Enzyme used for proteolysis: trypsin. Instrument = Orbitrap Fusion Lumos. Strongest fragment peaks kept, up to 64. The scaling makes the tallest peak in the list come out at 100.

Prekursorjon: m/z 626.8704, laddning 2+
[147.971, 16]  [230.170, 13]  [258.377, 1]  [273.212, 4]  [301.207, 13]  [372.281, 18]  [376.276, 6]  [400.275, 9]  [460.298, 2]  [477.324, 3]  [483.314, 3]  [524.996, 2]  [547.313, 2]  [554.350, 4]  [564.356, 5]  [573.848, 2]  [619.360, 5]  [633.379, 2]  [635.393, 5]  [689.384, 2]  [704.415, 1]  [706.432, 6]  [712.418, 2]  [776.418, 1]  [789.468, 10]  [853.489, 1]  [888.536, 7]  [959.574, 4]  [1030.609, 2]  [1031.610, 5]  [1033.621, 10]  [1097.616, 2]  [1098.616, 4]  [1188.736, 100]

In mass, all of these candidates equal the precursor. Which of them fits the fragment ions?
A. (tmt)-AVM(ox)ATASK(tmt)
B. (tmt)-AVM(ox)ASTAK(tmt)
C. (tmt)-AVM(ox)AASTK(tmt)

Candidate C. Number of matched b and y ions: 6 for A, 6 for B and 10 for C.

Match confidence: firm
Fragment matches: 376.276 y1 | 477.324 y2 | 564.356 y3 | 635.393 y4 | 706.432 y5 | 301.207 b1 | 400.275 b2 | 547.313 b3 | 689.384 b5 | 776.418 b6 | 460.298 y2-NH3 | 789.468 y6-CH4SO | 888.536 y7-CH4SO | 483.314 b3-CH4SO | 554.350 b4-CH4SO | 712.418 b6-CH4SO | 273.212 a1 | 372.281 a2 | 230.170 tag ion